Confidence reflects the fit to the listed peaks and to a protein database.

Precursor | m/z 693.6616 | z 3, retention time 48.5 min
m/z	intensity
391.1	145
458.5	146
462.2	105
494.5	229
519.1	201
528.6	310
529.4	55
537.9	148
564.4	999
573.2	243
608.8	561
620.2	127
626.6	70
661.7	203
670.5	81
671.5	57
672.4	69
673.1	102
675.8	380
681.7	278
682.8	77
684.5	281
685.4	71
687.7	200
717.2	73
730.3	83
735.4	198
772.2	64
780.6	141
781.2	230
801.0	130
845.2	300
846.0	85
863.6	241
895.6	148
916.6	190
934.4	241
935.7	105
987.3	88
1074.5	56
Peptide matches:
- (tmt)-EEEEVAASAAQDTGATDR, 99%
Molecular formula: C80[13C]4H136N23[15N]O37
Theoretical neutral mass: 2077.9603 Da
Error: +1.3 ppm
Share of listed intensity explained: 59%
Bonds covered: 11 of 17
Protein: SLIT and NTRK-like protein 3 (Slitrk3, Q810B9)
Taxon: Mus musculus
Observed mass: 2077.963 Da
Residues whose order the peaks leave open: E1-A6, D17-R18
Labelled peaks: b9-H2O(2+) at 564.4, b10(2+) at 608.8, b15(2+) at 845.2, b9(2+) or y12-H2O(2+) at 573.2, y9 at 934.4, b13(2+) at 781.2, y5 at 519.1, precursor-H2O(3+) at 687.7, y7 at 735.4, b6 at 916.6, y11-H2O(2+) or b8(2+) at 537.9, b16(2+) at 895.6, y3 at 391.1, y6 at 620.2, y4 at 462.2, b11(2+) at 673.1, b7 at 987.3, b12(2+) at 730.3, y7-H2O at 717.2, b8 at 1074.5

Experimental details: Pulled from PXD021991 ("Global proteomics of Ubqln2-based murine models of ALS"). Species listed for the study: Homo sapiens and Mus musculus. Recorded for this sample: material: hippocampus; tmt channels: Ubqln2 knockout and wild type littermates mixed; method: TMT10-plex SPS-MS3, Orbitrap Fusion; fraction: 3. The digest was prepared with trypsin. Precursor fragmentation: CID. MS2 resolution: low (0.5 m/z tolerance).